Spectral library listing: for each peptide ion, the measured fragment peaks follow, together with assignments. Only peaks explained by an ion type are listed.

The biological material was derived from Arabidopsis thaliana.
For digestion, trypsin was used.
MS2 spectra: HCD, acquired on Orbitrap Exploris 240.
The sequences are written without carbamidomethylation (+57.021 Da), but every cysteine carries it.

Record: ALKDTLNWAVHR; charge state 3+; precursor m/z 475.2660
m/z 110.072 (20) (immonium H)
m/z 157.134 (51) (a2)
m/z 158.094 (7) (y1-NH3)
m/z 159.092 (100) (immonium W)
m/z 175.120 (59) (y1)
m/z 185.129 (13) (b2)
m/z 206.128 (9) (y3++)
m/z 241.647 (6) (y4++)
m/z 295.151 (5) (y2-NH3)
m/z 312.180 (30) (y2)
m/z 326.174 (15) (y5-NH3++)
m/z 411.248 (48) (y3)
m/z 482.285 (58) (y4)
m/z 529.303 (6) (b5)
m/z 547.778 (6) (y9-NH3++)
m/z 611.820 (6) (y10-NH3++)
m/z 620.335 (12) (y10++)
m/z 642.385 (6) (b6)
m/z 668.366 (31) (y5)
m/z 739.396 (4) (b7-NH3)
m/z 756.428 (12) (b7)
m/z 765.385 (5) (y6-NH3)
m/z 782.412 (16) (y6)
Estimated confidence: very strong